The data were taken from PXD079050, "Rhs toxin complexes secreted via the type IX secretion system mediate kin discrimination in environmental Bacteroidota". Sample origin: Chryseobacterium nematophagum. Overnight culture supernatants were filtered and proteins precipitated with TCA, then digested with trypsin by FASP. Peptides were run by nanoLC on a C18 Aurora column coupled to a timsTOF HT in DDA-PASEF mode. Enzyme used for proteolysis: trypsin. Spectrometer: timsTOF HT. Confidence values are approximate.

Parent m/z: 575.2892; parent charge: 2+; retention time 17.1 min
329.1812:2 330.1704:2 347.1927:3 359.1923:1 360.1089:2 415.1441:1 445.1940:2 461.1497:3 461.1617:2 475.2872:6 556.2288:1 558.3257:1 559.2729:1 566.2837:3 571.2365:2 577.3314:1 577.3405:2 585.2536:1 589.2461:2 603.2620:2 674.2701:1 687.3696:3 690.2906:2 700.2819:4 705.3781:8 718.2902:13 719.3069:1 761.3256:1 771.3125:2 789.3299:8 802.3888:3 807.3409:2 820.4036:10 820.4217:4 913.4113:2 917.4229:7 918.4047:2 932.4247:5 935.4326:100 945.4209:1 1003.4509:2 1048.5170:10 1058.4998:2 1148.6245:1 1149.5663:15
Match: TIDDETKQ[Deamidated]AK [99%]
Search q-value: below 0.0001
Taxon: Chryseobacterium nematophagum
Residues whose order the peaks leave open: E5-T6
Interpreted peaks:
329.1812 2 y3-H2O
330.1704 2 b3
347.1927 3 y3
359.1923 1 int. ETK
360.1089 2 unassigned
415.1441 1 unassigned
445.1940 2 b4
461.1497 3 int. DDET
461.1617 2 unassigned
475.2872 6 y4
556.2288 1 b5-H2O
558.3257 1 y5-H2O
559.2729 1 unassigned
566.2837 3 parent-H2O 2+
571.2365 2 unassigned
577.3314 1 unassigned
577.3405 2 unassigned
585.2536 1 unassigned
589.2461 2 unassigned
603.2620 2 unassigned
674.2701 1 unassigned
687.3696 3 y6-H2O
690.2906 2 unassigned
700.2819 4 unassigned
705.3781 8 y6
718.2902 13 unassigned
719.3069 1 unassigned
761.3256 1 unassigned
771.3125 2 unassigned
789.3299 8 unassigned
802.3888 3 y7-H2O
807.3409 2 unassigned
820.4036 10 y7
820.4217 4 unassigned
913.4113 2 unassigned
917.4229 7 y8-H2O
918.4047 2 y8-NH3
932.4247 5 b8
935.4326 100 y8
945.4209 1 unassigned
1003.4509 2 b9
1048.5170 10 y9
1058.4998 2 unassigned
1148.6245 1 unassigned
1149.5663 15 parent